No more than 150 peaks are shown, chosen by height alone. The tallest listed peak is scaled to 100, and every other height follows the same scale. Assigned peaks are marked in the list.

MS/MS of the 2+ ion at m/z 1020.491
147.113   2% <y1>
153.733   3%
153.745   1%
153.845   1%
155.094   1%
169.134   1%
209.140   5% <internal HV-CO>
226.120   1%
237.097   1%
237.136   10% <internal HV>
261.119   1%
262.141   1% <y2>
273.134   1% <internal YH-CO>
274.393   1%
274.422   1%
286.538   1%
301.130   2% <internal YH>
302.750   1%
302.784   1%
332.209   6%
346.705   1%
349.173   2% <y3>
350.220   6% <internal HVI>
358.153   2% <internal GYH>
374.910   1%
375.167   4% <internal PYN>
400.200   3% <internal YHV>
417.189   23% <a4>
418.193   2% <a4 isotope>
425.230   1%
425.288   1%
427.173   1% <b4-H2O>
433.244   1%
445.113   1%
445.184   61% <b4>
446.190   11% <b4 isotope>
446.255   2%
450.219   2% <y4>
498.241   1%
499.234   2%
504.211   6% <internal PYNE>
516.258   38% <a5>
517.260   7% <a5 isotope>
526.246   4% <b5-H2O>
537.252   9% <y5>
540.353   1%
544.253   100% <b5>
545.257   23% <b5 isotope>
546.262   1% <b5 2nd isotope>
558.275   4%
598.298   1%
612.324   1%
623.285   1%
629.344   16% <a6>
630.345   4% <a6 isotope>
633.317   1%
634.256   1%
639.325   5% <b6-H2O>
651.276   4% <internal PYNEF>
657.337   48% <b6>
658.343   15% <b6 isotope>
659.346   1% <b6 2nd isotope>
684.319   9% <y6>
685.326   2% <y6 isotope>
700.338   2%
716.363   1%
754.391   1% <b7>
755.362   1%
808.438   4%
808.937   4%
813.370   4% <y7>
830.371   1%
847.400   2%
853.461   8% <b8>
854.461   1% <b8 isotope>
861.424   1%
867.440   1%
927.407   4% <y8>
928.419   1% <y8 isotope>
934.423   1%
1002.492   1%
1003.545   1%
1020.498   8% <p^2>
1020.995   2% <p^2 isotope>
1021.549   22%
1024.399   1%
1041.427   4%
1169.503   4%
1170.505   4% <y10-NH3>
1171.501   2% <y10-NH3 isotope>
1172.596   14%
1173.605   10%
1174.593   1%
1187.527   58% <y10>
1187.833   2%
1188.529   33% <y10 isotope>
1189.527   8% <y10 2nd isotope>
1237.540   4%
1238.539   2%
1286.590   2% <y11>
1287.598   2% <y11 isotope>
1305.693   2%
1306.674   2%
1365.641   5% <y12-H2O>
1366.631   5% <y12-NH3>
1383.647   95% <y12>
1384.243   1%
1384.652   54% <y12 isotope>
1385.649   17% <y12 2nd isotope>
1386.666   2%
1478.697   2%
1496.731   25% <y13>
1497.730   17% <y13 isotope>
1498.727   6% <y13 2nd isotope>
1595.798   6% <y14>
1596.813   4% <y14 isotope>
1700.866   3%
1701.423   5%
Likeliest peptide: SGYHVIPVPYNEFSTSDK
Match probability: 0.99
Calculated monoisotopic mass: 2038.9636 Da; Explained intensity: 84%; Cleavages seen: 13 of 17; From protein: GH07286p (Dmel\CG13850, Q9VD14); Location: 528-545; Organism: Drosophila melanogaster; Measured neutral mass: 2038.967 Da; Order taken from the database: S1-H4, P9-Y10

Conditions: The sample originates from Drosophila melanogaster. Digested with trypsin. Recorded with HCD fragmentation (instrument: Q Exactive HF).